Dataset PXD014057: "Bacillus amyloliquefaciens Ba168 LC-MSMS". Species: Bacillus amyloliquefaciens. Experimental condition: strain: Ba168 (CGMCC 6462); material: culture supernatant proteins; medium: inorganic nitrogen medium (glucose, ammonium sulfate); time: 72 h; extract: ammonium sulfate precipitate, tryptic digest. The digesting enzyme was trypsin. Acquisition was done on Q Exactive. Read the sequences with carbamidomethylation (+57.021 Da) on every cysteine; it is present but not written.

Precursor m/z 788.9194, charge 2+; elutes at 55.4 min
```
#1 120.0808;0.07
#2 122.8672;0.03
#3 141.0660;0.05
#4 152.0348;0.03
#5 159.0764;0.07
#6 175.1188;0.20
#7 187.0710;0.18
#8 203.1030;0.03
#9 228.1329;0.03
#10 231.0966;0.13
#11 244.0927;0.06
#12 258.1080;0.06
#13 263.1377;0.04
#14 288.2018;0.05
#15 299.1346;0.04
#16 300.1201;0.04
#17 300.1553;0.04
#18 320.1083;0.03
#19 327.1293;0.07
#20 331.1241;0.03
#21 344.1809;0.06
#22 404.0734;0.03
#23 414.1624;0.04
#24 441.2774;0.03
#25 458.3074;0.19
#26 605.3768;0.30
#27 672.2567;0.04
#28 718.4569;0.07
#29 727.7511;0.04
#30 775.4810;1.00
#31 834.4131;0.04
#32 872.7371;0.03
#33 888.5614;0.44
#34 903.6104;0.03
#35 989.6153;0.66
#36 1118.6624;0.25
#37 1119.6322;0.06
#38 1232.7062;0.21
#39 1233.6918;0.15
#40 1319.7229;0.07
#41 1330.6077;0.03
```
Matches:
1. ADASNETIGLFGLLR, 0.99
Formula: C69H113N19O23
Error: -0.9 ppm
Share of listed intensity explained: 85%
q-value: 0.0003
Protein: DUF1641 domain-containing protein (BKP66_03255, A0A0D7XMA1)
Measured neutral mass: 1575.824 Da
Order taken from the database: A1-D2, G12-L13
Identified fragments:
```
#1 120.0808;0.07 [immonium F]
#2 122.8672;0.03 [unknown]
#3 141.0660;0.05 [unknown]
#4 152.0348;0.03 [unknown]
#5 159.0764;0.07 [a2]
#6 175.1188;0.20 [y1]
#7 187.0710;0.18 [b2]
#8 203.1030;0.03 [int(ET-28)]
#9 228.1329;0.03 [unknown]
#10 231.0966;0.13 [int(ET)]
#11 244.0927;0.06 [int(NE)]
#12 258.1080;0.06 [b3]
#13 263.1377;0.04 [unknown]
#14 288.2018;0.05 [y2]
#15 299.1346;0.04 [unknown]
#16 300.1201;0.04 [unknown]
#17 300.1553;0.04 [unknown]
#18 320.1083;0.03 [unknown]
#19 327.1293;0.07 [b4-18]
#20 331.1241;0.03 [int(SNE)]
#21 344.1809;0.06 [int(ETI)]
#22 404.0734;0.03 [unknown]
#23 414.1624;0.04 [unknown]
#24 441.2774;0.03 [y4-17]
#25 458.3074;0.19 [y4]
#26 605.3768;0.30 [y5]
#27 672.2567;0.04 [b7-17]
#28 718.4569;0.07 [y6]
#29 727.7511;0.04 [unknown]
#30 775.4810;1.00 [y7]
#31 834.4131;0.04 [unknown]
#32 872.7371;0.03 [unknown]
#33 888.5614;0.44 [y8]
#34 903.6104;0.03 [unknown]
#35 989.6153;0.66 [y9]
#36 1118.6624;0.25 [y10]
#37 1119.6322;0.06 [unknown]
#38 1232.7062;0.21 [y11]
#39 1233.6918;0.15 [unknown]
#40 1319.7229;0.07 [y12]
#41 1330.6077;0.03 [unknown]
```